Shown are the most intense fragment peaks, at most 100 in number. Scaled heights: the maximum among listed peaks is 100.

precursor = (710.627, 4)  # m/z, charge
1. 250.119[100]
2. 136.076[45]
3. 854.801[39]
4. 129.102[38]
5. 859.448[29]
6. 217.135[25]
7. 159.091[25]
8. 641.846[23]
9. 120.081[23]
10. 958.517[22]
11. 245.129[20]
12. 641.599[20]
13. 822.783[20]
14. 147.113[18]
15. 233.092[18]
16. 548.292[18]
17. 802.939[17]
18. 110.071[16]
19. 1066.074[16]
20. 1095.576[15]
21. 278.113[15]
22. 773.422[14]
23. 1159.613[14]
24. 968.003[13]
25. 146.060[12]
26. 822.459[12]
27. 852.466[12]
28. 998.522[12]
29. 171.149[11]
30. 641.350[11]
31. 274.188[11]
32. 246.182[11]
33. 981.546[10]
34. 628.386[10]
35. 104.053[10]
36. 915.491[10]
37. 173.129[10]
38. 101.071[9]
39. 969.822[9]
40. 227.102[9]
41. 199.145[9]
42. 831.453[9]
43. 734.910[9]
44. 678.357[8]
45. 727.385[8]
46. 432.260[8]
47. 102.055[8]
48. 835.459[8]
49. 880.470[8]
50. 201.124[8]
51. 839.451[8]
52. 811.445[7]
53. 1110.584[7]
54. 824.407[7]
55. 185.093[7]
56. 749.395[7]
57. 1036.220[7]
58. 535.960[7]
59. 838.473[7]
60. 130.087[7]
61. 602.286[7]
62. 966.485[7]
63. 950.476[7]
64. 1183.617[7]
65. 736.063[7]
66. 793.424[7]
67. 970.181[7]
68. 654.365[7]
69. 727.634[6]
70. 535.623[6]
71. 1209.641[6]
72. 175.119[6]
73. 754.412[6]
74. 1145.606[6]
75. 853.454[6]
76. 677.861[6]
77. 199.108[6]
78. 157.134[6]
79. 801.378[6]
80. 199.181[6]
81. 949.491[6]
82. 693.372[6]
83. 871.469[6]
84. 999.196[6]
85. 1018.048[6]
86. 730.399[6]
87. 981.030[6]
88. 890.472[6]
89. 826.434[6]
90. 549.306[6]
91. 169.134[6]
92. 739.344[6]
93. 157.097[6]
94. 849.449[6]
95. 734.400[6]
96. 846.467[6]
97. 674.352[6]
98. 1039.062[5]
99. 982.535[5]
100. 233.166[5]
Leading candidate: NYPFLEDHNIKFLIHVCGAPVWVK
Confidence: 99%
Modified residues: none; Formula: C136H199N33O32S; Bond coverage: 11 of 23; Source protein: Alpha-glucan phosphorylase (Amuc_0235, B2UMC9); Neutral mass: 2838.479 Da
Fragment annotation: y1 at 147.113; y2 at 246.182; y3 at 432.260; y5 at 628.386; y8 at 859.448; y9 at 958.517; y10 at 1095.576; y10^2 at 548.292; y13^2 at 734.910; y17^3 at 654.365; y20^3 at 773.422; y22^3 at 854.801; y22^4 at 641.350; b2 at 278.113; y1-H2O at 129.102; y1-NH3 at 130.087; a2 at 250.119; int PFLED at 602.286; int PFLEDH at 739.344; Imm-E at 102.055; Imm-H at 110.071; Imm-F at 120.081; Imm-Y at 136.076; Imm-W at 159.091; y22^4 13C at 641.599; y22^4 13C2 at 641.846

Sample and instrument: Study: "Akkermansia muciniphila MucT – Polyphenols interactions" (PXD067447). Organism of origin: Akkermansia muciniphila ATCC BAA-835. Sample details: strain: MucT (ATCC BAA-835); material: cells; medium: basal medium; treatment: vehicle control; time: 12 h. Digestion protease: trypsin. MS/MS on Orbitrap Exploris 480, fragmentation by HCD.